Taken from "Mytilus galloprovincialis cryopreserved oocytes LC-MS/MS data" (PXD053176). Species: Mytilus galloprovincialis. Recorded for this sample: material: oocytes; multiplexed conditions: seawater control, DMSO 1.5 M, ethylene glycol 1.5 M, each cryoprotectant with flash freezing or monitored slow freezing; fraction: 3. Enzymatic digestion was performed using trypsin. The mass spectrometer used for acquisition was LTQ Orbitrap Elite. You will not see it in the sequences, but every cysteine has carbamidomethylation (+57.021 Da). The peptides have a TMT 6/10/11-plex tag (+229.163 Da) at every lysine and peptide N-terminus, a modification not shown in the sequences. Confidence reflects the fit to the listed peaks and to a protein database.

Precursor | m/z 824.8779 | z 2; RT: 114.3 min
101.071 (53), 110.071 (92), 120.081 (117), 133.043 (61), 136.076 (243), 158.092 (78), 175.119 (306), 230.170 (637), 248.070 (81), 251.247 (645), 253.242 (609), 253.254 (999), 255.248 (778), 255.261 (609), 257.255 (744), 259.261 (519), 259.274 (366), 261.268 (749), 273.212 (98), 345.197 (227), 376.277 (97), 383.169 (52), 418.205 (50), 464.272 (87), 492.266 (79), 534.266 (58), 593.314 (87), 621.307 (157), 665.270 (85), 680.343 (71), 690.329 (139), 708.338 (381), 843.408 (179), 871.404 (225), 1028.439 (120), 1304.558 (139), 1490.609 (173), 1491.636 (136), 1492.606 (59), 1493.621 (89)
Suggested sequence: DFESYISCQDR 99%
Mods: only the fixed ones; Formula: C67[13C]4H106N17[15N]O25S; Bonds covered: 8 of 10; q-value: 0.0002; Species: Mytilus galloprovincialis; Observed mass: 1647.741 Da; Stretches of unproven order: S7-C8, Q9-D10
Ion assignments:
101.071 53 immonium Q
110.071 92 ?
120.081 117 immonium F
133.043 61 immonium C(cam)
136.076 243 immonium Y
158.092 78 y1-NH3
175.119 306 y1
230.170 637 tag ion
248.070 81 ?
251.247 645 ?
253.242 609 ?
253.254 999 ?
255.248 778 ?
255.261 609 ?
257.255 744 ?
259.261 519 ?
259.274 366 ?
261.268 749 ?
273.212 98 ?
345.197 227 b1
376.277 97 ?
383.169 52 ?
418.205 50 y3
464.272 87 a2
492.266 79 b2
534.266 58 ?
593.314 87 a3
621.307 157 b3
665.270 85 y5
680.343 71 a4
690.329 139 b4-H2O
708.338 381 b4
843.408 179 a5
871.404 225 b5
1028.439 120 y8
1304.558 139 y10
1490.609 173 ?
1491.636 136 ?
1492.606 59 ?
1493.621 89 ?